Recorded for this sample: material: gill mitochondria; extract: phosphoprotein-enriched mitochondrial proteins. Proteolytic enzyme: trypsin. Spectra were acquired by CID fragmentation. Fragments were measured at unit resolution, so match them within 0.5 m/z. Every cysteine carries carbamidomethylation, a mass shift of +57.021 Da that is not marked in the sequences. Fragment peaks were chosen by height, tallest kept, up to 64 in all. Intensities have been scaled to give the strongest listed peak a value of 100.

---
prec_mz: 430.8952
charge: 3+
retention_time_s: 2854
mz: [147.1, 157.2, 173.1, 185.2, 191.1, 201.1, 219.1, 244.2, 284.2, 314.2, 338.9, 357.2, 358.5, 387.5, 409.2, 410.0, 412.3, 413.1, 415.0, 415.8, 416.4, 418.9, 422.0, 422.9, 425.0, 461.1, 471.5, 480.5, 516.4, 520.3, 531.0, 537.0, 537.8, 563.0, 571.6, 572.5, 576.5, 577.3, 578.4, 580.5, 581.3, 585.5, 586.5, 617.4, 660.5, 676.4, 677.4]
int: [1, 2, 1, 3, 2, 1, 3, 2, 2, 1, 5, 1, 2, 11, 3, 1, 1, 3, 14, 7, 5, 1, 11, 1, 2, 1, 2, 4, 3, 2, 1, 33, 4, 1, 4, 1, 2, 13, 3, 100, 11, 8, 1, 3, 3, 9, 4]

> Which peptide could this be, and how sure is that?
MSLEDKNNLVK
Probability: 0.99
Other candidates: n/a

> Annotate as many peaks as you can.
* 191.1 = a2+
* 219.1 = b2+
* 387.5 = y10+++
* 415.8 = y7++
* 480.5 = y8++
* 537.0 = y9++
* 580.5 = y10++

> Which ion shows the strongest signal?
The peak at m/z 580.5 belongs to y10++, i.e. the last 10 residues (SLEDKNNLVK), charge 2+.